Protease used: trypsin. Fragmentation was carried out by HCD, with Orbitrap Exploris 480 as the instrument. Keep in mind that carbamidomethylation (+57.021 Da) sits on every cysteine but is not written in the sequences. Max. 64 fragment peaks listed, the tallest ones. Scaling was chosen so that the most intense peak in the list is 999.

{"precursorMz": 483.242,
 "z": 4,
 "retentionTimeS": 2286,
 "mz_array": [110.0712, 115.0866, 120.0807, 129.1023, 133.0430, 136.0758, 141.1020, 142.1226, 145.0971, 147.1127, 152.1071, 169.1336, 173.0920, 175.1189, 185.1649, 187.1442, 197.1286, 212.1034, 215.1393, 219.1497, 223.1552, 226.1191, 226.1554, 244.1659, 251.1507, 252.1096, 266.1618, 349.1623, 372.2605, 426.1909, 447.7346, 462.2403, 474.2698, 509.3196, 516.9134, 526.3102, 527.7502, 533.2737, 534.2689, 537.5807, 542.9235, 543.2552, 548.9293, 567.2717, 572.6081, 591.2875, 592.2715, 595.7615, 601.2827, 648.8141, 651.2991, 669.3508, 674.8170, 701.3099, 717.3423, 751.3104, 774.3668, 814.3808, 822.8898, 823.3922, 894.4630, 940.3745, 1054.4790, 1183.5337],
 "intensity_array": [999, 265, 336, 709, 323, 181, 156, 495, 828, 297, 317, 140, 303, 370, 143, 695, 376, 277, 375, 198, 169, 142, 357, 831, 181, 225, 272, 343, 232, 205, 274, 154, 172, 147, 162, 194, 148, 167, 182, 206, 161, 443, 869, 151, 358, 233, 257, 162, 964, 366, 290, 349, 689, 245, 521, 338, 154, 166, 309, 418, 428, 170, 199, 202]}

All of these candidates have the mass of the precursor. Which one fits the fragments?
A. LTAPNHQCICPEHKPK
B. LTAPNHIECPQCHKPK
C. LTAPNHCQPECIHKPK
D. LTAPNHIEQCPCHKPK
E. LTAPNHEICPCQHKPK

Option B.

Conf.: almost certain
Ion assignments: H immonium 110.07, y1-H2O+ 129.10, C(cam) immonium 133.04, int(TA-CO) 145.10, y1+ 147.11, int(TA) 173.09, a2+ 187.14, b2-H2O+ 197.13, int(PN) 212.10, b2+ 215.14, int(HI-CO) 223.16, int(PQ) 226.12, y2-H2O+ 226.16, y2+ 244.17, int(HI) 251.15, int(NH) 252.11, int(HK) 266.16, int(PNH) 349.16, y3+ 372.26, int(CHK) 426.19, y7++ 447.73, y4+ 509.32, y8++ 527.75, y13+++ 548.93, b10++ 567.27, y14+++ 572.61, int(PNHIE) 591.29, y9++ 592.27, y10++ 648.81, int(PQCHK) 651.30, y5+ 669.35, y11++ 717.34, y12++ 774.37, y13-NH3++ 814.38, y13++ 822.89, y13++ isotope 823.39, y7+ 894.46, y9+ 1183.53